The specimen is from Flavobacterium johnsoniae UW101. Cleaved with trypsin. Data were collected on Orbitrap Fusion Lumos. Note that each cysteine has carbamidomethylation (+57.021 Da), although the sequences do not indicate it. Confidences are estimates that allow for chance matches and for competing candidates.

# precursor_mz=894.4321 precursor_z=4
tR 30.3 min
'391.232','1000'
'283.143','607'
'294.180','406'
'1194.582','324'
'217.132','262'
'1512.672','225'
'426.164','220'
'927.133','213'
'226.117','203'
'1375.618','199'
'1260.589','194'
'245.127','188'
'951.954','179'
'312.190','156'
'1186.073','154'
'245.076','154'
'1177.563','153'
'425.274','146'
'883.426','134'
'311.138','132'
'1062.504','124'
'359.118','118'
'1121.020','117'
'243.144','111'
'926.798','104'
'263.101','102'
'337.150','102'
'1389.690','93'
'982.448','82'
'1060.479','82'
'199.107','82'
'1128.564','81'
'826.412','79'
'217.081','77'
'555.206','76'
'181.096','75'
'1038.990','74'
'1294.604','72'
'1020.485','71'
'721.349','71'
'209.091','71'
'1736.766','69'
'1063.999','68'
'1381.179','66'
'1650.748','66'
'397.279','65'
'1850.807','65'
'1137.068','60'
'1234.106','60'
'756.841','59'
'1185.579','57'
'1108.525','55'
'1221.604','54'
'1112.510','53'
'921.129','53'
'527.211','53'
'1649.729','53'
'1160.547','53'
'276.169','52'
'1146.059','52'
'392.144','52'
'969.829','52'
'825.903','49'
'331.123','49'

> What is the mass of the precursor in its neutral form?
3573.699 Da, where the mass equals 4 times (m/z − 1.00728).

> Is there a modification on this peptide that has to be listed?
No, none.

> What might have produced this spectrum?
YFDENKPTLLLNSHHDTVRPNQAYTNDPFK
How sure: very strong, 99%

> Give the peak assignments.
391.232,y3
283.143,a2
294.180,y2
217.132,internal-PF-CO
426.164,b3
927.133,y24+++ M+1
245.127,internal-PF
951.954,y16++
312.190,internal-PTL
245.076,internal-DE
1177.563,y20++
425.274,internal-PTLL
883.426,y15++
311.138,b2
359.118,internal-DEN
1121.020,y19++
243.144,internal-NK
926.798,y24+++
263.101,internal-FD
1389.690,y24++
199.107,internal-PT
217.081,internal-DT
555.206,b4
181.096,internal-PT-H2O
1294.604,y11
1020.485,y17++
721.349,y6
1063.999,y18++
1381.179,y24-NH3++
1234.106,y21++
1108.525,b9
1221.604,b10
1112.510,y19-NH3++
527.211,a4
276.169,y2-H2O
392.144,internal-FDE
331.123,internal-TND

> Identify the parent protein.
Peptidase family M20 (Fjoh_3428, A5FEC0), residues 59 to 88.

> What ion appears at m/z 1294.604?
m/z 1294.604 represents y11, namely the last 11 residues (PNQAYTNDPFK), charge 1+.

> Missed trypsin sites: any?
None.